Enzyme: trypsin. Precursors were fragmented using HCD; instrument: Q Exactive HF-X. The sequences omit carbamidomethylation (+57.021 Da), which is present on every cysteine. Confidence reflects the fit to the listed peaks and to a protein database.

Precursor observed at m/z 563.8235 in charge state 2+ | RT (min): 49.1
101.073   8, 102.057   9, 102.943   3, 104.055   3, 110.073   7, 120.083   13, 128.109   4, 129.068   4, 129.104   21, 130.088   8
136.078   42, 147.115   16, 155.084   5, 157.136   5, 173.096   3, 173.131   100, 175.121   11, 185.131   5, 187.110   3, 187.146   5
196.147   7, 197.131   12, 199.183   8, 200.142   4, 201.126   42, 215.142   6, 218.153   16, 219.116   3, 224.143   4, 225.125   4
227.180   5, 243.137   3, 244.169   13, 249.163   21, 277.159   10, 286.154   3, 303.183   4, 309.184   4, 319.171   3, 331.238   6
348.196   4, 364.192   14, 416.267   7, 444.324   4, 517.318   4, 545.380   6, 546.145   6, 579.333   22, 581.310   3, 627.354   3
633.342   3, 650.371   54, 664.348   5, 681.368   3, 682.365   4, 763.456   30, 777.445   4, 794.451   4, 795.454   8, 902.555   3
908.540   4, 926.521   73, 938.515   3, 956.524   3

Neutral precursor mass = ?
Taking the proton mass 1.00728 off the m/z and then multiplying by 2 gives 1125.632 Da.

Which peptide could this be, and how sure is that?
TVYLAYLQR
How sure: confident, 99%

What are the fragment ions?
y1 = 175.12; y2 = 303.18; y3 = 416.27; y4 = 579.33; y5 = 650.37; y6 = 763.46; y7 = 926.52; b2 = 201.13; b3 = 364.19; y2-NH3 = 286.15; y5-NH3 = 633.34; a2 = 173.13; int LA-CO = 157.14; int LA = 185.13; int YL-CO = 249.16; int YL = 277.16; int YLA = 348.20; Q immonium = 101.07; Y immonium = 136.08